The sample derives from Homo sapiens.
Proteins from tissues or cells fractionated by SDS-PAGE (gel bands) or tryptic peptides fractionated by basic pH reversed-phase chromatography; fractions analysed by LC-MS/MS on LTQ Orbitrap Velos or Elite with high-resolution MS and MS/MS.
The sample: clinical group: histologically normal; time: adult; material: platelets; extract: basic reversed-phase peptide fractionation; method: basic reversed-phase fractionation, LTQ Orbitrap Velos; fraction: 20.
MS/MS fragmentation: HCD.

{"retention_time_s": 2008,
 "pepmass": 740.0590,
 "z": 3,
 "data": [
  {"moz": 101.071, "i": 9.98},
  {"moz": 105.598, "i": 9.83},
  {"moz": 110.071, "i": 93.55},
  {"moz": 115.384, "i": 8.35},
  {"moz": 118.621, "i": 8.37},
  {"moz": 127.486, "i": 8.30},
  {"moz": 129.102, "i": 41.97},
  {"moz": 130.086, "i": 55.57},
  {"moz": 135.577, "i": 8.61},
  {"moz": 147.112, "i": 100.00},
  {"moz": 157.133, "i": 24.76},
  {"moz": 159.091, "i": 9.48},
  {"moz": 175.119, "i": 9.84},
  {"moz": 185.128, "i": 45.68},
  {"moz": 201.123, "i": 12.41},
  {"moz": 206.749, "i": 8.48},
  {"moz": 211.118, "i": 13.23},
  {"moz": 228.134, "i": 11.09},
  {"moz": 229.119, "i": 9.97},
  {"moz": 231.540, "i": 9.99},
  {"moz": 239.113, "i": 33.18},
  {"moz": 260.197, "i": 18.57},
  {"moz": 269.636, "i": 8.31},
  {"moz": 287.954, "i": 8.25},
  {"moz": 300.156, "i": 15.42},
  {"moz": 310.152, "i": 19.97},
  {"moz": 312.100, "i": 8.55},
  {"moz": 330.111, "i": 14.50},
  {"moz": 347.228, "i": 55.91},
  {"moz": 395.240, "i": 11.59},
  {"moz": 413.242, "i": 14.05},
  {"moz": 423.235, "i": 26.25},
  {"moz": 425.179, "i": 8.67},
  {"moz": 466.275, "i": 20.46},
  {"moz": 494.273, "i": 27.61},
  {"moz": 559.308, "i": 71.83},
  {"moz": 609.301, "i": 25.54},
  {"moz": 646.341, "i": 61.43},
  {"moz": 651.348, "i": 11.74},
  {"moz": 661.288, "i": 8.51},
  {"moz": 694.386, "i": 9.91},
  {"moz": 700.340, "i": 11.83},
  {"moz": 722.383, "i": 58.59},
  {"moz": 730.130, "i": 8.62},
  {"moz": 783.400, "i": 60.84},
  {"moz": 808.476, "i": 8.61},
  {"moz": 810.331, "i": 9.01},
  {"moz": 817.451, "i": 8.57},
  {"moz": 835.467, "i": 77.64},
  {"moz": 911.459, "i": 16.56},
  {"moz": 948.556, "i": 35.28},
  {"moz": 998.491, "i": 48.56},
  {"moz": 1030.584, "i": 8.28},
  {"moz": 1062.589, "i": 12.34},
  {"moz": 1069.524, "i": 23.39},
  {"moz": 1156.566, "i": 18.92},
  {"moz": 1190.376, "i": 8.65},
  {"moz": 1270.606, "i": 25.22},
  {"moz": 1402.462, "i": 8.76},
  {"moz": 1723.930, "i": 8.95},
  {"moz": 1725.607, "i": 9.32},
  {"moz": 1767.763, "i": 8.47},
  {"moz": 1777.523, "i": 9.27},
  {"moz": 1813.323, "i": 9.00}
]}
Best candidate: IATHADLLLNSASQHSPDSLK
Chance of being right: 99%
PTMs: none
Calculated mass: 2217.1390 Da
Error: +7.3 ppm
Intensity explained: 83%
Source protein: Inositol polyphosphate 4-phosphatase type II (INPP4B, O15327)
Protein positions: 424-444
Residues whose order the peaks leave open: I1-A2, T3-H4, P17-D18
Interpreted peaks: imm. Q (101.071); imm. H (110.071); y1-H2O (129.102); y1-NH3 (130.086); y1 (147.112); a2 (157.133); b2 (185.128); int SL (201.123); int TH-CO (211.118); int LN (228.134); int DL (229.119); int TH (239.113); y2 (260.197); int ADL (300.156); int ATH (310.152); y3 (347.228); a4 (395.240); int ADLL (413.242); b4 (423.235); int THAD (425.179); a5 (466.275); b5 (494.273); y5 (559.308); b6 (609.301); y6 (646.341); a7 (694.386); b7 (722.383); y7 (783.400); b8-H2O (817.451); b8 (835.467); y8 (911.459); b9 (948.556); y9 (998.491); b10 (1062.589); y10 (1069.524); y11 (1156.566); y12 (1270.606)